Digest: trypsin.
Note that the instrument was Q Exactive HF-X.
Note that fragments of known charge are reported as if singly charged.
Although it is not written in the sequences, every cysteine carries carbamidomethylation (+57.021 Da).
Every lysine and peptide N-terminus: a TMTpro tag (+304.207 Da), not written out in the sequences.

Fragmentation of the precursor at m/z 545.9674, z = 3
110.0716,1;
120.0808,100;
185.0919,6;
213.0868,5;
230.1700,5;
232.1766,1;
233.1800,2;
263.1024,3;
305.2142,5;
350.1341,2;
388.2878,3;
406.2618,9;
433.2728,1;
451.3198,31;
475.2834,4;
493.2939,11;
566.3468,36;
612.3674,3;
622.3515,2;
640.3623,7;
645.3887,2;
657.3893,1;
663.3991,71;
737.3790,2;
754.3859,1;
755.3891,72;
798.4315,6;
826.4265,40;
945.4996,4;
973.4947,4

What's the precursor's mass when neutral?
1634.880 Da, found by subtracting 1.00728 from the m/z and multiplying the difference by 3.

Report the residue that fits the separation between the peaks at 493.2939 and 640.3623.
They sit 147.0684 apart, and that matches phenylalanine (F) (residue mass 147.0684).

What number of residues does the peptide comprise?
Residue count: 9.

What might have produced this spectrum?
{"TSFDAFPDK": "secure"}

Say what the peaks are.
{"imm(F)": 120.0808, "PD-CO internal": 185.0919, "PD internal": 213.0868, "FD internal": 263.1024, "intact tag": 305.2142, "SFD internal": 350.1341, "b1": 406.2618, "y1": 451.3198, "b2-H2O": 475.2834, "b2": 493.2939, "y2": 566.3468, "a3": 612.3674, "b3-H2O": 622.3515, "b3": 640.3623, "y3-H2O": 645.3887, "y3": 663.3991, "b4-H2O": 737.3790, "b4": 755.3891, "a5": 798.4315, "b5": 826.4265, "a6": 945.4996, "b6": 973.4947}

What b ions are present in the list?
b1, b2, b3, b4, b5 and b6.

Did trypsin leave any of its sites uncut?
No missed cleavages.

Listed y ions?
y1, y2 and y3.